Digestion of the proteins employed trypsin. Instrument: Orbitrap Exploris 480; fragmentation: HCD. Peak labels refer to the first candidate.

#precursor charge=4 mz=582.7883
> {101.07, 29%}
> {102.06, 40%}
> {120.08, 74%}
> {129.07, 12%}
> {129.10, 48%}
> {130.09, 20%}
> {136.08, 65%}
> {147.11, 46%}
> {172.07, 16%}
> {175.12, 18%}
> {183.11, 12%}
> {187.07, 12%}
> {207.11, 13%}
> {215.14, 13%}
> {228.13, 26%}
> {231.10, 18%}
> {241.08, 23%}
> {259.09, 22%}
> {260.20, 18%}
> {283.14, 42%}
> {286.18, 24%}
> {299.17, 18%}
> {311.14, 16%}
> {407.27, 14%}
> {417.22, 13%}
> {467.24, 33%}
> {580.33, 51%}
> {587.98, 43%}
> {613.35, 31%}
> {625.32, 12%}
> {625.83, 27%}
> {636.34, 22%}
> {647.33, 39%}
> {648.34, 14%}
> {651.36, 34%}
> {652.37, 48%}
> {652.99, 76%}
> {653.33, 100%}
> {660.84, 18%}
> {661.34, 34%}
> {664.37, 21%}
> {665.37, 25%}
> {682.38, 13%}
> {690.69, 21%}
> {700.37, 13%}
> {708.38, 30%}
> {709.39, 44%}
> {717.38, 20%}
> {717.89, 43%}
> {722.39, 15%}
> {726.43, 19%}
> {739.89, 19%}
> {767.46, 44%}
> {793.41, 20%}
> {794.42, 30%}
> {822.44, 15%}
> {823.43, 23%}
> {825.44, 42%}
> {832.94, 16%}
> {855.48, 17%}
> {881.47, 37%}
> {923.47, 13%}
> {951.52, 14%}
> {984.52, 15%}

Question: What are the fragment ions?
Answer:
m/z 175.12: y1
m/z 613.35: y4
m/z 726.43: y5
m/z 855.48: y6
m/z 984.52: y7
m/z 636.34: y10^2
m/z 700.37: y11^2
m/z 467.24: y11^3
m/z 652.99: y16^3
m/z 690.69: y17^3
m/z 259.09: b2
m/z 241.08: b2-18
m/z 102.06: a1
m/z 231.10: a2
m/z 101.07: imm Q
m/z 120.08: imm F
m/z 136.08: imm Y
m/z 653.33: y16^3 iso1

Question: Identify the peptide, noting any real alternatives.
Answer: EEIGEENKQSSLEEIFKYR (99%)
Another precursor seems to contribute: RFYLAGNQEQEFLK [z=3] - y1 147.11, y2 260.20, y3 407.27, b4 580.33, b5 651.36, y5 664.37, b6 708.38, y6 793.41